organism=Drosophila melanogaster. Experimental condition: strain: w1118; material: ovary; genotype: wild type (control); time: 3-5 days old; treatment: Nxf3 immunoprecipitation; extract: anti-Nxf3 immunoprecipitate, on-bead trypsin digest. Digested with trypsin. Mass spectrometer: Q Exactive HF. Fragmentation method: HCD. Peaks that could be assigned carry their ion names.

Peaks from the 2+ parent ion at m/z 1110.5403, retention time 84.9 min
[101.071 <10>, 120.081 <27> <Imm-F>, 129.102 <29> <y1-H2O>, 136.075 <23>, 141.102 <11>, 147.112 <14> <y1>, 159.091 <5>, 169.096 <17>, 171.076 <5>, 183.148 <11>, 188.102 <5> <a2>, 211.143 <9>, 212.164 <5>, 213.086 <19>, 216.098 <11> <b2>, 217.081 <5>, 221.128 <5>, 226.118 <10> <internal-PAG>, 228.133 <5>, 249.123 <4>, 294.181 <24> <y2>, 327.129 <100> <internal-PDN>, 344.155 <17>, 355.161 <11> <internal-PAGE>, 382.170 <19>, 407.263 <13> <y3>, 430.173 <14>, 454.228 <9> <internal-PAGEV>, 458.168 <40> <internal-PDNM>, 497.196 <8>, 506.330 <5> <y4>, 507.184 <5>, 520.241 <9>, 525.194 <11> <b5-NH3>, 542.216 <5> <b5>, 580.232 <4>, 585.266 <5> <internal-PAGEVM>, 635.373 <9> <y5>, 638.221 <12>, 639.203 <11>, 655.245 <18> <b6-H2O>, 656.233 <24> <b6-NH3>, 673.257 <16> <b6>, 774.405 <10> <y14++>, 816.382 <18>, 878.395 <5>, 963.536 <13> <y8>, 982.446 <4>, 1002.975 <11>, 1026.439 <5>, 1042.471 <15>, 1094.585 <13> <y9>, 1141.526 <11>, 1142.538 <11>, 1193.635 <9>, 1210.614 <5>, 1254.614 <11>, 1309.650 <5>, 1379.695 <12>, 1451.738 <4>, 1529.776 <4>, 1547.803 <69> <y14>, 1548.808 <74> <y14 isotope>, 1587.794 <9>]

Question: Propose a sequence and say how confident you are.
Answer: {"NTPDNMPAGEVMNTLEVIFK": 0.99}

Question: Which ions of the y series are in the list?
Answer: y1, y2, y3, y4, y5, y8, y9 and y14.

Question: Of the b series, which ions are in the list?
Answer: b2, b5 and b6.

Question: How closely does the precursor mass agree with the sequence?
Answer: Theoretical m/z 1110.5374; mass error +2.6 ppm.